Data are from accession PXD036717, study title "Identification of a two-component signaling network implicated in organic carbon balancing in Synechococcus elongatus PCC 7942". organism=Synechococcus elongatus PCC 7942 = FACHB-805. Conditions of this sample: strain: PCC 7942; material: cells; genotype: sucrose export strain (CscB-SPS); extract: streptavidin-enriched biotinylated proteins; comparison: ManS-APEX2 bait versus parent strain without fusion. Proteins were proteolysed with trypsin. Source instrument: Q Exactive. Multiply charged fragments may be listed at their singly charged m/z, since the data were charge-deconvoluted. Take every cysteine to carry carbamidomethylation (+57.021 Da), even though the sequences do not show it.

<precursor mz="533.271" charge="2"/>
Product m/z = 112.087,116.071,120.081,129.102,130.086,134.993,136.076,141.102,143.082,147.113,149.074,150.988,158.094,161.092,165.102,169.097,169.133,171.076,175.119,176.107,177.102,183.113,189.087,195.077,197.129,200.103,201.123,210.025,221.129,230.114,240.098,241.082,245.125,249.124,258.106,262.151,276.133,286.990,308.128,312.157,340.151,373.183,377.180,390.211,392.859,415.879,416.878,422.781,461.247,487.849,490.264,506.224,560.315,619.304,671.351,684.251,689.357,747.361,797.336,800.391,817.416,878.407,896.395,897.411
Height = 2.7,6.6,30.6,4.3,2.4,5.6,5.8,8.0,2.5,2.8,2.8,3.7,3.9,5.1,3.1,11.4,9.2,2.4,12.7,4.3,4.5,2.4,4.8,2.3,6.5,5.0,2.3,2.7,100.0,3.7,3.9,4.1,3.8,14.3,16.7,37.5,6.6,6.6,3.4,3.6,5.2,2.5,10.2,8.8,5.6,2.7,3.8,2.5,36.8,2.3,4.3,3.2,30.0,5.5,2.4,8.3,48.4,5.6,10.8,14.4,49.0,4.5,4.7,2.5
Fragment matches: y1 +R (175.119); y2 +S (262.151); y3 +Q (390.211); y4 +A (461.247); y5 +V (560.315); y6 +E (689.357); y7 +Q (817.416); b2 +TF (249.124); b3 +Q (377.180); b4 +E (506.224); y1-17 (158.094); y2-17 (245.125); y3-17 (373.183); y6-18 (671.351); y7-17 (800.391); a2 (221.129); AQ internal (200.103); QE-28 internal (230.114); QE-18 internal (240.098); QE internal (258.106); FQ internal (276.133); imm(R-17) (112.087); imm(F) (120.081)
Sequences that fit:
1. TFQEVAQSR (secure)
Mods: none | Chemical formula: C45H72N14O16 | Theoretical neutral mass: 1064.5251 Da | Cleavages seen: 7 of 8 | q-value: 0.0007 | From protein: Small ribosomal subunit protein uS5 (rpsE, Q31L23) | Location: 164-172 | Taxon: Synechococcus elongatus | Order taken from the database: T1-F2